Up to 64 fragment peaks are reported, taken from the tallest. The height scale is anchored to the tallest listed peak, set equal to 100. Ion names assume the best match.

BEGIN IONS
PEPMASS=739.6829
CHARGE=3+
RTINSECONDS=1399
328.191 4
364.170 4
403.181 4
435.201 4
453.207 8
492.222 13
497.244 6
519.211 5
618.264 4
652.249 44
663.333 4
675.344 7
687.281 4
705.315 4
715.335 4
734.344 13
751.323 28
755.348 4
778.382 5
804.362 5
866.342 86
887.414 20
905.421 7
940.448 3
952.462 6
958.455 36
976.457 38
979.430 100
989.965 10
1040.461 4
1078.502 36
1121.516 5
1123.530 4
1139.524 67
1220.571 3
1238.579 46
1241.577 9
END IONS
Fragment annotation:
979.430 y8
866.342 y7
1139.524 b12
1238.579 b13
652.249 y5
976.457 b11
958.455 b11-H2O
1078.502 y9
751.323 y6
887.414 b10-H2O
492.222 y4
1241.577 y10
905.421 b10
804.362 b9
1121.516 b12-H2O
403.181 b4
618.264 b7
705.315 b8
364.170 y3
687.281 b8-H2O
1220.571 b13-H2O
Peptide matches:
1. VSTDSGASVTAYVLDVC(cam)QGC(cam)K	secure
Modifications: carbamidomethylation on C17 and carbamidomethylation on C20; Formula: C91H149N25O35S2; Calculated mass: 2216.0089 Da; Precursor error: +8.1 ppm; Matched intensity: 86%; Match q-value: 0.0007; Protein: Peroxisomal ATPase PEX1 (P43SY_009144, A0AAD5M3G1); Protein positions: 78-98; Measured neutral mass: 2216.027 Da; Order taken from the database: V1-D4, S5-A7, G19-K21

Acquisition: The biological material was derived from Pythium sp. PV So7. For digestion, trypsin was used. The spectra were recorded on Bruker Daltonics micrOTOF series.